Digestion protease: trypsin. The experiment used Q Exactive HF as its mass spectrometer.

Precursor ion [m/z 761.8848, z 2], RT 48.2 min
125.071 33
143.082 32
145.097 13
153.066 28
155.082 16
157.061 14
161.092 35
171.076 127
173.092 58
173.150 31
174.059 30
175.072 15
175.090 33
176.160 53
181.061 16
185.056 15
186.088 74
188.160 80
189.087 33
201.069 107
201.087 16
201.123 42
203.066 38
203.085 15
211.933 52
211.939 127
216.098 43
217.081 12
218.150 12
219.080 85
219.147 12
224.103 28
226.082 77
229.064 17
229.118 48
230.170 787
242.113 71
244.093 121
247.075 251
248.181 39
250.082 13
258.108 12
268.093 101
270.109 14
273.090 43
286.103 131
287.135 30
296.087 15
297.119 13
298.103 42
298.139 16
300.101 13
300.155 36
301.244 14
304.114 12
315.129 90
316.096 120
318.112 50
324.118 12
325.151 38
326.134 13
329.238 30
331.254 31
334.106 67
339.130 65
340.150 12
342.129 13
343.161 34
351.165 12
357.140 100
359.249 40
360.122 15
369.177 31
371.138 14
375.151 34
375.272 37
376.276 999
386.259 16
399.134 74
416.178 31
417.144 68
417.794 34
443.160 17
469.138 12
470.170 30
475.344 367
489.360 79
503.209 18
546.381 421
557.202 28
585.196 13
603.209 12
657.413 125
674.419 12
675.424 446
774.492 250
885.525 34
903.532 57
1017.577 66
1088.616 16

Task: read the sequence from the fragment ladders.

The precursor at m/z 761.8848, charge 2+, has a neutral mass of 1521.755 Da.

y series | from C-terminus | start H2O + H+ (19.018):
y1 376.276: +357.258 = K(+229.16)
y2 475.344: +99.068 = V
y3 546.381: +71.037 = A
y4 675.424: +129.043 = E
y5 774.492: +99.068 = V
y6 903.532: +129.040 = E
y7 1017.577: +114.045 = N
y8 1088.616: +71.039 = A
Mass difference, last y ion to MH+: 434.15 = an unresolved gap

From a start of one proton (1.007), the b ions read from the N-terminal end:
b2 247.075: +246.068 = a gap that may be D + M (this step gives no order)
b3 334.106: +87.031 = S

Given the precursor mass, the b ion at 334.106 and the y ion at 1088.616 break bonds that are 101.05 apart: T

These steps get as far as {246.068}STANEVEAVK[TMT6plex], leaving the gaps open.

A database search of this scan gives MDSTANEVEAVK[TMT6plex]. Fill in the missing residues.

Gap 246.068 -> MD (246.067)
Peptide mass: 1521.755 Da (calculated).

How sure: 99%
Peak identities: int TA-CO = 145.097; int TA-H2O = 155.082; int ST-CO = 161.092; int ST-H2O = 171.076; int TA = 173.092; int DS-CO = 175.072; int DS-H2O = 185.056; int AN = 186.088; int ST = 189.087; int EA = 201.087; int EV-CO = 201.123; int DS = 203.066; int NE-CO = 216.098; a2 = 219.080; int NE-H2O = 226.082; b2-H2O = 229.064; int EV = 229.118; cleaved tag = 230.170; int NE = 244.093; b2 = 247.075; int DST-H2O = 286.103; int TAN = 287.135; int ANE-H2O = 297.119; int VEA = 300.155; int DST = 304.114; int ANE = 315.129; b3-H2O = 316.096; int NEV-H2O = 325.151; b3 = 334.106; int NEV = 343.161; y1-NH3 = 359.249; int DSTA = 375.151; y1 = 376.276; int TANE = 416.178; b4-H2O = 417.144; y2 = 475.344; y3 = 546.381; b6-NH3 = 603.209; y4-H2O = 657.413; y4 = 675.424; y5 = 774.492; y6-H2O = 885.525; y6 = 903.532; y7 = 1017.577; y8 = 1088.616